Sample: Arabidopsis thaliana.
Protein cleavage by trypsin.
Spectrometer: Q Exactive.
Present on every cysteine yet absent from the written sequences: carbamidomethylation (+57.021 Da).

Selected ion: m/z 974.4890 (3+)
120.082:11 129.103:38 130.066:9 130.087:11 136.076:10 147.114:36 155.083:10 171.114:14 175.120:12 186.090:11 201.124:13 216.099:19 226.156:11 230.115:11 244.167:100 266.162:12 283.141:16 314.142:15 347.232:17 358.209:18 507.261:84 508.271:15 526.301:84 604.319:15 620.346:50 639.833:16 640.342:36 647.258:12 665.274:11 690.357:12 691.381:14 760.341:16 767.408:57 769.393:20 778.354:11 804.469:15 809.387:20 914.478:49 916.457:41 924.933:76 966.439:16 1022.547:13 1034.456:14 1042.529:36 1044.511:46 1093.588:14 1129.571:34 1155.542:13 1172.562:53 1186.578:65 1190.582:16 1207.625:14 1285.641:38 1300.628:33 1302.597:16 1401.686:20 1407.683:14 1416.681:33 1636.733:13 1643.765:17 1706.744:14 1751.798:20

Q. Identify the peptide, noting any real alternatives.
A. KHTGPGILSMANAGANTNGSQFFICTVK - secure, 99%

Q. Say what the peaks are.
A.
m/z 147.114: y1
m/z 347.232: y3
m/z 507.261: y4
m/z 620.346: y5
m/z 767.408: y6
m/z 914.478: y7
m/z 1042.529: y8
m/z 1129.571: y9
m/z 1186.578: y10
m/z 1300.628: y11
m/z 1401.686: y12
m/z 1643.765: y15
m/z 1172.562: y22++
m/z 266.162: b2
m/z 691.381: b7
m/z 804.469: b8
m/z 1022.547: b10
m/z 1093.588: b11
m/z 1207.625: b12
m/z 604.319: b12++
m/z 639.833: b13++
m/z 129.103: y1-H2O
m/z 130.087: y1-NH3
m/z 1190.582: b12-NH3
m/z 155.083: internal GP
m/z 171.114: internal GI
m/z 201.124: internal LS
m/z 216.099: internal NT
m/z 120.082: imm F

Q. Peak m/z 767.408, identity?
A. m/z 767.408 is identified as y6, representing the last 6 residues (FICTVK), charge 1+.

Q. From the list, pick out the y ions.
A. y1, y3, y4, y5, y6, y7, y8, y9, y10, y11, y12, y15 and y22.

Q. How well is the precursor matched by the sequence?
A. We calculate m/z 974.4847, so the error is +4.4 ppm.